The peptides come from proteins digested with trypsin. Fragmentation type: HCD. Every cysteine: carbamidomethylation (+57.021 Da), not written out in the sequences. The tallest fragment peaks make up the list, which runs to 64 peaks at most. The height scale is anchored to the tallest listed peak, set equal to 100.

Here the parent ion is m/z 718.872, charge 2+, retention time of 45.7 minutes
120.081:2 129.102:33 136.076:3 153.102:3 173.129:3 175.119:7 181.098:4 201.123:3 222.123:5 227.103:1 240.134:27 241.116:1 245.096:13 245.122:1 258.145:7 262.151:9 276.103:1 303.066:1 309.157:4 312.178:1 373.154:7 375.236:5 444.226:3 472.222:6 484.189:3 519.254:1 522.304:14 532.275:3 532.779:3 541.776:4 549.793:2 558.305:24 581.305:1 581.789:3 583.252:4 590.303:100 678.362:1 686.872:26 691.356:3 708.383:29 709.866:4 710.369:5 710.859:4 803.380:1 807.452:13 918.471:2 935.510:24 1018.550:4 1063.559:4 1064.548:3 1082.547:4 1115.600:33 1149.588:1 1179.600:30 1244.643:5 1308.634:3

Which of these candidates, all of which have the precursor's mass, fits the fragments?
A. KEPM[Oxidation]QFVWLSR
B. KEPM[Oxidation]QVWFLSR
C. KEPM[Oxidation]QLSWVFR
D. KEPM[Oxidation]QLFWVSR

Final answer: B, KEPM[Oxidation]QVWFLSR. Count of matched b and y ions: 11 for A, 13 for B, 9 for C and 10 for D.

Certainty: very strong, 99%
Annotated peaks: y9^2+ (590.303); y9-CH4SO (1115.600); y9 (1179.600); y5 (708.383); b2-H2O (240.134); p-CH4SO^2+ (686.872); y9-CH4SO^2+ (558.305); y7 (935.510); y4 (522.304); y6 (807.452); int PM[Oxidation] (245.096); y2 (262.151); b2 (258.145); y1 (175.119); int PM[Oxidation]Q (373.154); int PM[Oxidation]QV (472.222); y3 (375.236); p-H2O^2+ iso1 (710.369); y10-CH4SO (1244.643); y8 (1082.547); y8-CH4SO (1018.550); p-H2O^2+ (709.866); y8^2+ (541.776); y10 (1308.634); int LS-CO (173.129); int LS (201.123); y5-NH3 (691.356); y9-NH3^2+ (581.789); immonium F (120.081); y2-NH3 (245.122); int EP (227.103); int M[Oxidation]Q (276.103); b2-NH3 (241.116)